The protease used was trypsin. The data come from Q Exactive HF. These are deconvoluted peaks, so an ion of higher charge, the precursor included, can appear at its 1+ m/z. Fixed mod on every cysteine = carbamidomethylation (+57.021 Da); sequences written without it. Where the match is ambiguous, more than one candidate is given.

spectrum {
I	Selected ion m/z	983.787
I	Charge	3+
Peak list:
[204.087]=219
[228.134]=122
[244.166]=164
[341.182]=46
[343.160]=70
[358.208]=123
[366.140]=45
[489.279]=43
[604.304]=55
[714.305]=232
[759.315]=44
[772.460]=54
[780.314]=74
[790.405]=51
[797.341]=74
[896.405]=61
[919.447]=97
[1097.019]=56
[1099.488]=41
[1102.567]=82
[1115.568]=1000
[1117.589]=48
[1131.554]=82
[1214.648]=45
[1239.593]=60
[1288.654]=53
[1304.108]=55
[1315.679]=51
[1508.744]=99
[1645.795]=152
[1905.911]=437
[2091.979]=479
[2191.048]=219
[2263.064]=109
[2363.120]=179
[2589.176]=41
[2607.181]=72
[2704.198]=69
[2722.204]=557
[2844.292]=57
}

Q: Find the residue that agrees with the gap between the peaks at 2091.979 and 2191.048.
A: The peaks are 99.069 apart, matching valine (V) with residue mass 99.068.

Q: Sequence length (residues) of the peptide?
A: Peptide length = 26 residues.

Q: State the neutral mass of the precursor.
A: 2948.339 Da [(m/z − 1.00728) × 3].

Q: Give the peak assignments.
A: 244.166 y2+; 358.208 y3+; 772.460 y7+; 1102.567 y10+; 1288.654 y11+; 1508.744 y13+; 1645.795 y14+; 1905.911 y16+; 2091.979 y18+; 2191.048 y19+; 1131.554 y20++; 2363.120 y21+; 1239.593 y22++; 2607.181 y23+; 1304.108 y23++; 2722.204 y24+; 228.134 b2+; 343.160 b3+; 759.315 b7+; 341.182 y3-NH3+; 2589.176 y23-H2O+; 2704.198 y24-H2O+

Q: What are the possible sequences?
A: NIDEDTAVGEPYHGYWSQDLTTVNPK
ID confidence: 99%
Lower-ranked matches: none found

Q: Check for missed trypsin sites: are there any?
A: None present.